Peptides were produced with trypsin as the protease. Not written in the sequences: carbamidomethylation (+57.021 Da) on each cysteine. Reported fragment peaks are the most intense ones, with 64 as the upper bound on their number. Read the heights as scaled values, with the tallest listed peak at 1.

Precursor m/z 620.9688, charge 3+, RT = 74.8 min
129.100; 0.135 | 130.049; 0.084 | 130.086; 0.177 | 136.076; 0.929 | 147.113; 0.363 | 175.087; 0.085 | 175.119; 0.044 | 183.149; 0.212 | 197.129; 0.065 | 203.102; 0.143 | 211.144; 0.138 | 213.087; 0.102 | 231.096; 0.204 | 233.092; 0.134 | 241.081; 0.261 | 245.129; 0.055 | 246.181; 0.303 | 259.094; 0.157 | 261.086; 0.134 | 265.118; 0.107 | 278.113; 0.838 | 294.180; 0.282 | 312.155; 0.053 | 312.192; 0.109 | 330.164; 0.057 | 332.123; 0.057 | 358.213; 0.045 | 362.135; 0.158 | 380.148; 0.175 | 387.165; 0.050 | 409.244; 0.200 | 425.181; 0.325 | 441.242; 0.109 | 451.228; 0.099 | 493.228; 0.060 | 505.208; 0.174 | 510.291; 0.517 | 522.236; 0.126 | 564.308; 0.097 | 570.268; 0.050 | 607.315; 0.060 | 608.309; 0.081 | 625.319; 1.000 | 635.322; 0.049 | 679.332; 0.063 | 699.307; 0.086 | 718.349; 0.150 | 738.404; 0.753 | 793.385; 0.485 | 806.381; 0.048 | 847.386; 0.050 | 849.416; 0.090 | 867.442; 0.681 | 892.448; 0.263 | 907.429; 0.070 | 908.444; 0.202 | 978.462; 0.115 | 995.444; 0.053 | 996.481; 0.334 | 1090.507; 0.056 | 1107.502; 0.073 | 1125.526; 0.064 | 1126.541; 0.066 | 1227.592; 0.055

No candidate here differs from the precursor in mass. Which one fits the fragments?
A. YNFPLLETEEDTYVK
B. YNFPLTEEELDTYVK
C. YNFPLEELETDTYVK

B - YNFPLTEEELDTYVK. Compare the matched b and y ions: 10 for A, 14 for B and 10 for C.

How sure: near certain, 99%
Interpreted peaks: 130.086 y(1)-NH3 | 136.076 immonium Y | 147.113 y(1) | 183.149 internal PL-CO | 203.102 internal TE-CO | 211.144 internal PL | 213.087 internal TE-H2O | 231.096 internal TE | 241.081 internal EE-H2O | 245.129 internal FP | 246.181 y(2) | 259.094 internal EE | 261.086 b(2)-NH3 | 265.118 internal TY | 278.113 b(2) | 294.180 internal PLT-H2O | 312.155 internal LDT-H2O | 312.192 internal PLT | 330.164 internal LDT | 358.213 internal FPL | 362.135 internal DTY-H2O | 380.148 internal DTY | 409.244 y(3) | 425.181 b(3) | 493.228 internal LDTY | 505.208 b(4)-NH3 | 510.291 y(4) | 522.236 b(4) | 625.319 y(5) | 635.322 b(5) | 718.349 b(6)-H2O | 738.404 y(6) | 849.416 y(14)^2 | 867.442 y(7) | 996.481 y(8) | 1125.526 y(9)